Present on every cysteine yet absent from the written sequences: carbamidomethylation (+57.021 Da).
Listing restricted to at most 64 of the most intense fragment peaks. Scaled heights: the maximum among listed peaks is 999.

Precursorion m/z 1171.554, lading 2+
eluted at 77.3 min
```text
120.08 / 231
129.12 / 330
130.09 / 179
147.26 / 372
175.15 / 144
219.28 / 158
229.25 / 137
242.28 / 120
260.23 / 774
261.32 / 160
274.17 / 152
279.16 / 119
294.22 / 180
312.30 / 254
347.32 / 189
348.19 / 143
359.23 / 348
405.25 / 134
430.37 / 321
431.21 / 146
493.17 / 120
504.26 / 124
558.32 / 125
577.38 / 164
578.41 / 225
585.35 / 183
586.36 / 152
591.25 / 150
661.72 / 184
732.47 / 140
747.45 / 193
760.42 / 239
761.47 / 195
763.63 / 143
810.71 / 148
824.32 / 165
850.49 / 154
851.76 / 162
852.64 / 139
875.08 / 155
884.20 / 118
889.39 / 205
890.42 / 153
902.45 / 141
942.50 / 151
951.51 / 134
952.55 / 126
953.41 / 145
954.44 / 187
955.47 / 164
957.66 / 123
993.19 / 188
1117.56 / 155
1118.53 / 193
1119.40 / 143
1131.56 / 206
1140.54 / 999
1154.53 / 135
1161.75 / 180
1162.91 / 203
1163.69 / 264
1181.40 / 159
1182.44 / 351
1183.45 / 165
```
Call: EM[+15.9949]FREDEPMPLTSGEFAVLK - 0.98
Mods: oxidation on M2 | Calculated mass: 2341.0970 Da | Matched intensity: 29% | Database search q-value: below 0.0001 | Observed mass: 2341.093 Da | Order not fixed by the main ion series: E1-D6, P8-M9, P10-L11, G14-E15
Annotation: 120.08 imm(F), 129.12 y1-H2O, 147.26 y1, 242.28 y2-H2O, 260.23 y2, 359.23 y3, 430.37 y4, 577.38 y5, 763.63 y7, 824.32 b6, 850.49 y8, 951.51 y9, 953.41 b7, 1161.75 y11, 1181.40 b9

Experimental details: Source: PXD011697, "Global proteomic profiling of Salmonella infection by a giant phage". Sample organism: Salmonella phage SPN3US. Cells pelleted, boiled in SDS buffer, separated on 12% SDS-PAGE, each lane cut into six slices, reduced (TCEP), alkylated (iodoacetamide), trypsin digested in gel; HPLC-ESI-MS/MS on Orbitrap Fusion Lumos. Conditions of this sample: material: cells; medium: M9CA medium with glucose. Protease used: trypsin. Tandem mass spectra were obtained on Orbitrap Fusion Lumos. Fragment tolerance: 0.5 m/z.